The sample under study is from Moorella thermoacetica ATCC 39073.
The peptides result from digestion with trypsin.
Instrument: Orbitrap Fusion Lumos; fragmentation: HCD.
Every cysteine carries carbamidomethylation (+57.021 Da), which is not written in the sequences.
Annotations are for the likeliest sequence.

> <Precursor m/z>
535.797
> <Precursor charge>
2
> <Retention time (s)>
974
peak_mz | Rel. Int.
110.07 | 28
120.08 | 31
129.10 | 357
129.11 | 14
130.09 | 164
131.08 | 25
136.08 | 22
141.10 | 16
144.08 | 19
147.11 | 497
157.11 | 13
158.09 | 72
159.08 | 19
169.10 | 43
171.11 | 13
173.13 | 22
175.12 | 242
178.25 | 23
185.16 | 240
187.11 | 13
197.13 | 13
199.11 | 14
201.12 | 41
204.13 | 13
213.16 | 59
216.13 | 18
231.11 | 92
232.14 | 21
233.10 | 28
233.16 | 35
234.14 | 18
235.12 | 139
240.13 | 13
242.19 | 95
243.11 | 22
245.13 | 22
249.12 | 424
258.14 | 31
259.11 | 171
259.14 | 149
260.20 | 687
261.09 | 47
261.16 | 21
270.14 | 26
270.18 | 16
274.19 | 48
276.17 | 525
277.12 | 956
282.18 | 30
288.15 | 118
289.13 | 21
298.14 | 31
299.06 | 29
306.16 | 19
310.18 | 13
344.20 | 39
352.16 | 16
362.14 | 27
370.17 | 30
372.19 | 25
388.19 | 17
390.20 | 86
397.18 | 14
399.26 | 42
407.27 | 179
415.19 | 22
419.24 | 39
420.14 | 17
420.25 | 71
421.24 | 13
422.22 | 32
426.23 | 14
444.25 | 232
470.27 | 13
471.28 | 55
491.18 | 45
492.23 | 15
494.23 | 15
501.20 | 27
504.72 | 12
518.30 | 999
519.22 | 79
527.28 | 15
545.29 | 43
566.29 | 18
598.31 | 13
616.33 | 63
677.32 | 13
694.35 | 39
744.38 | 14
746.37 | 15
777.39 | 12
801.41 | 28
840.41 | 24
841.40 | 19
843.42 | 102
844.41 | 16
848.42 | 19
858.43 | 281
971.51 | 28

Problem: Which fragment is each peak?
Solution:
m/z 147.11: y1
m/z 129.10: y1-18
m/z 858.43: y9
m/z 185.16: a2
m/z 444.25: y4
m/z 130.09: y1-17
m/z 242.19: a3
m/z 616.33: y6
m/z 213.16: b2
m/z 545.29: y5
m/z 258.14: y2-18
m/z 298.14: int(PAE)
m/z 971.51: y10
m/z 801.41: y8
m/z 270.14: int(ATP)
m/z 840.41: y9-18
m/z 243.11: int(GGQ)
m/z 841.40: y9-17
m/z 270.18: b3
m/z 527.28: precursor-17(2+)
m/z 426.23: y4-18
m/z 744.38: y7
m/z 598.31: y6-18

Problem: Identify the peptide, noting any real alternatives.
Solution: VLGGQATPAEK - almost certain, 99%

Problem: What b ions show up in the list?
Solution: b2 and b3.